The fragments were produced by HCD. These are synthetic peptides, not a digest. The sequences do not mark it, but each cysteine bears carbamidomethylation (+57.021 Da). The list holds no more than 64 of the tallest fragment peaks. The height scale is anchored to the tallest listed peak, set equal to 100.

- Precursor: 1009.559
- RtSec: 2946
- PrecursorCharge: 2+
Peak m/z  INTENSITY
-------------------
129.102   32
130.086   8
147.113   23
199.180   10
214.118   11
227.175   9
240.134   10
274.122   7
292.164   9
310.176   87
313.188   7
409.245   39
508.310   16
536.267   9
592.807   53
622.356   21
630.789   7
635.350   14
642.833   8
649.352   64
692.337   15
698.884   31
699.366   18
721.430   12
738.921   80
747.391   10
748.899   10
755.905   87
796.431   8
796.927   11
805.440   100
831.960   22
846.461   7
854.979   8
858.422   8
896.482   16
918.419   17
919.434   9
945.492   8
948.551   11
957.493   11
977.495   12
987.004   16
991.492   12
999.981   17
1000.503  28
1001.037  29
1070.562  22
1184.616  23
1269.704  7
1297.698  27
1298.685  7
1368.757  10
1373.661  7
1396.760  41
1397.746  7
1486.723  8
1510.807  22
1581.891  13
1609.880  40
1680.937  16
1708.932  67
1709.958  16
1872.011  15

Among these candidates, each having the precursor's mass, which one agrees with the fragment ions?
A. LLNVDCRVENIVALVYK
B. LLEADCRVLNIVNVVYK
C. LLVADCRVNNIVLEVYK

Answer B: LLEADCRVLNIVNVVYK.

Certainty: 99%
What each peak is:
- b14^2, 805.44
- b13^2, 755.91
- y2, 310.18
- y12^2, 738.92
- b15, 1708.93
- b11^2, 649.35
- b10^2, 592.81
- b12, 1396.76
- b14, 1609.88
- y3, 409.25
- y1-18, 129.10
- b12^2, 698.88
- p-17^2, 1001.04
- b11, 1297.70
- b10, 1184.62
- y1, 147.11
- y14^2, 831.96
- b13, 1510.81
- b9, 1070.56
- y5, 622.36
- y15^2, 896.48
- a15, 1680.94
- y4, 508.31
- b16, 1872.01
- y6, 721.43
- int VN, 214.12
- b14-17^2, 796.93
- y8, 948.55
- b8, 957.49
- a2, 199.18
- b13-17^2, 747.39
- b2, 227.18
- y2-18, 292.16
- b15^2, 854.98
- y13^2, 796.43
- b7, 858.42
- y1-17, 130.09
- b15-17^2, 846.46
- a11, 1269.70
- int VNV, 313.19